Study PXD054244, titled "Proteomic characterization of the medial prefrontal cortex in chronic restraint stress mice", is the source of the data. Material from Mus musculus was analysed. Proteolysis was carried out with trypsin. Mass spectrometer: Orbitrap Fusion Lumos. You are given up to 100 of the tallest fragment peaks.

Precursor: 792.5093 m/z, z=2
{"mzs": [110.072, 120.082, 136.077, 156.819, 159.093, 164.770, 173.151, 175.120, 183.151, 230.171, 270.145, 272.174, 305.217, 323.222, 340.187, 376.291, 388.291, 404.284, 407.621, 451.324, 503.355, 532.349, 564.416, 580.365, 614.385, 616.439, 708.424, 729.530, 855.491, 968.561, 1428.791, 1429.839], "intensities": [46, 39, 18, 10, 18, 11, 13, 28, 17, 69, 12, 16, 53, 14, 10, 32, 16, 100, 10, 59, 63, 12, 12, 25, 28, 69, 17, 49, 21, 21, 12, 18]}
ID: [TMTpro]-VVLLFQEK[TMTpro]
Conf.: 99%
Modifications: a TMTpro tag on the N-terminus and a TMTpro tag on K8 | Error: +6.1 ppm | Cleavages seen: 7 of 7 | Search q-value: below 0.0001 | Precursor neutral mass: 1583.004 Da | Residues whose order the peaks leave open: none
Marked peaks: b1 = 404.284, b3 = 616.439, b2 = 503.355, y1 = 451.324, tag ion = 305.217, b4 = 729.530, imm. F = 120.082, a1 = 376.291, y2 = 580.365, y4 = 855.491, y3 = 708.424